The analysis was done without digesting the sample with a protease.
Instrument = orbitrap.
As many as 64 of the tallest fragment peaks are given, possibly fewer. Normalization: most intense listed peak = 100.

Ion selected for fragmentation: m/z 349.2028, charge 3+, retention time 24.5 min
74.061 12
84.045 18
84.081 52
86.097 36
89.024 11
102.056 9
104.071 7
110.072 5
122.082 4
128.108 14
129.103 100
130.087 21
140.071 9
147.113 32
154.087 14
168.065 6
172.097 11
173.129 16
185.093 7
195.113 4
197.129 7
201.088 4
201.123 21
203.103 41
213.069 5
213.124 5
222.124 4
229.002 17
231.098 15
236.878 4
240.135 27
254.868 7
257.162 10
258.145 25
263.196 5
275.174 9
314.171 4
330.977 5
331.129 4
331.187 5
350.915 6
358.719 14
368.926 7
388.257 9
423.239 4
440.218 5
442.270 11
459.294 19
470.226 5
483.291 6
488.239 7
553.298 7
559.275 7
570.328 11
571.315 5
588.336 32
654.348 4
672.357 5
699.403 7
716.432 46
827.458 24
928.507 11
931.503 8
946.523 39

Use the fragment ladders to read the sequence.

The precursor appears at m/z 349.2028 with charge 3+; its neutral mass is 1044.587 Da.

y ions: C-terminus first, starting mass water plus a proton (19.018):
y1 147.113: +128.095 = K
y2 275.174: +128.061 = Q
y3 388.257: +113.083 = L/I
y4 459.294: +71.037 = A
y5 588.336: +129.042 = E
y6 716.432: +128.096 = K
y8 946.523: +230.091 = tentatively E + T, or M + V, order unknown
How far from the last y ion to MH+? 99.07 = V

Partial sequence: V[gap 230.091]KEALQK. L stands for leucine or isoleucine, which have the same mass.

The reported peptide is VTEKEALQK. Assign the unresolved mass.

TE weighs 230.090, for the gap of 230.091.
Its calculated mass is 1044.582 Da, and the precursor gives 1044.587.

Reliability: confident
Ion assignments: y1-18 = 129.10, imm. K-17 = 84.08, y6 = 716.43, internal TE-28 = 203.10, y8 = 946.52, imm. L/I = 86.10, y1 = 147.11, y5 = 588.34, y2-17 = 258.15, y7-18 = 827.46, b2 = 201.12, y1-17 = 130.09, y4 = 459.29, imm. E-18 = 84.05, a2 = 173.13, internal TE = 231.10, y6^2 = 358.72, y1^2 = 74.06, y4-17 = 442.27, y8-18 = 928.51, y5-18 = 570.33, y2-18 = 257.16, y2 = 275.17, y3 = 388.26, imm. E = 102.06, y6-17 = 699.40, internal TEKE = 488.24, y5-17 = 571.32, internal EAL = 314.17, y7^2 = 423.24, internal EA = 201.09